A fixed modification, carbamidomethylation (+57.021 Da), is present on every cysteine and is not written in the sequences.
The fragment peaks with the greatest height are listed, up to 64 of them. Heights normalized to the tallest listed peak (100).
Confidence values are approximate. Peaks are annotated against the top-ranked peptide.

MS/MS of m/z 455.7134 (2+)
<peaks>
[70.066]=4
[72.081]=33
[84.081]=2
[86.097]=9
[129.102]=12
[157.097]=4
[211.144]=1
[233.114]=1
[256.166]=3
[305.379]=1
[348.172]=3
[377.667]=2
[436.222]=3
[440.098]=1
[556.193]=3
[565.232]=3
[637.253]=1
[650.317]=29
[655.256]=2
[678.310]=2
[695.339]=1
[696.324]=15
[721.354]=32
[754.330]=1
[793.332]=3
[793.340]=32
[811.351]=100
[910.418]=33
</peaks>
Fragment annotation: 233.114: y2 +DV; 556.193: y5 +D(+37.95)GL; 655.256: y6 +V; 754.330: y7 +V; 157.097: b2 +GV; 256.166: b3 +V; 565.232: b6 +VD(+37.95)G; 678.310: b7 +L; 793.340: b8 +D; 637.253: y6-H2O; 129.102: a2; 650.317: a7; 910.418: p; 72.081: immonium V; 86.097: immonium L/I
Leading candidate: GVVVDGLDV plus a calcium ion in place of two protons (+37.947 Da), site not determined
Confidence: fairly confident
Neutral mass: 909.412 Da

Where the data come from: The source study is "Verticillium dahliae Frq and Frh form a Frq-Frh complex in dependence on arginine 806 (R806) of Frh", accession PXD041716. Sample origin: Verticillium dahliae JR2. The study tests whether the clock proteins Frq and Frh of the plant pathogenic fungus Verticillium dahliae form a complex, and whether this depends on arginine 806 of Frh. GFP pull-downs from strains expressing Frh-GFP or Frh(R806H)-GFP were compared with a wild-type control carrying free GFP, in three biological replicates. Sample details: strain: JR2; material: mycelium; medium: simulated xylem medium; time: 2 days; extract: GFP pull-down eluate. Proteins were cut into peptides with trypsin. Acquired on Q Exactive HF. Fragment m/z values are singly charged equivalents where a charge could be assigned, and as recorded otherwise.